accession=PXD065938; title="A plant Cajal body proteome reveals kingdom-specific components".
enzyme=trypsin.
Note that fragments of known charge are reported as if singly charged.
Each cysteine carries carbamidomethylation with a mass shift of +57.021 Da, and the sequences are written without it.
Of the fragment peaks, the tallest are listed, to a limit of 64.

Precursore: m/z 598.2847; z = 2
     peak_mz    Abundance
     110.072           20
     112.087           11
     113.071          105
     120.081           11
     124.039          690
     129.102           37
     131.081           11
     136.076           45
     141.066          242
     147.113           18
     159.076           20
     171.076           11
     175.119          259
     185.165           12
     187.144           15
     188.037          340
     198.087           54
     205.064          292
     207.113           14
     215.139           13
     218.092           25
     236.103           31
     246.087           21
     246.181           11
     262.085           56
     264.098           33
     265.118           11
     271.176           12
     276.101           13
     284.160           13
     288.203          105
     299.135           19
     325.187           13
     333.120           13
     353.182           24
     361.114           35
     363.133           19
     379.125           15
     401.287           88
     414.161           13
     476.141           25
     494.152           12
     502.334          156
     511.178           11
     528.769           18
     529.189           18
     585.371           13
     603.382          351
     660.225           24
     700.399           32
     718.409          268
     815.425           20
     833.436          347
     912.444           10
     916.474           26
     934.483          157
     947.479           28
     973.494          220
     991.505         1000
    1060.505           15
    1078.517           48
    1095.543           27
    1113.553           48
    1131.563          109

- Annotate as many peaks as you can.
  112.087 Imm-R-NH3 | 131.081 int. GT-CO | 141.066 b2-CH4SO | 159.076 int. GT | 175.119 y1 | 187.144 int. TL-CO | 198.087 b3-CH4SO | 205.064 b2 | 215.139 int. TL | 262.085 b3 | 271.176 y2-NH3 | 288.203 y2 | 299.135 b4-CH4SO | 363.133 b4 | 401.287 y3 | 414.161 b5-CH4SO | 502.334 y4 | 529.189 b6-CH4SO | 585.371 y5-H2O | 603.382 y5 | 700.399 y6-H2O | 718.409 y6 | 815.425 y7-H2O | 833.436 y7 | 916.474 y8-H2O | 934.483 y8 | 973.494 y9-H2O | 991.505 y9

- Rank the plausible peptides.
  GM(ox)GTDDTTLIR (confidence 0.99)

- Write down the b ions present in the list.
  b2, b3 and b4.

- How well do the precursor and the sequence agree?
  The computed m/z is 598.2848; the error is therefore -0.2 ppm.

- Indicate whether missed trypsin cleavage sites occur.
  Zero.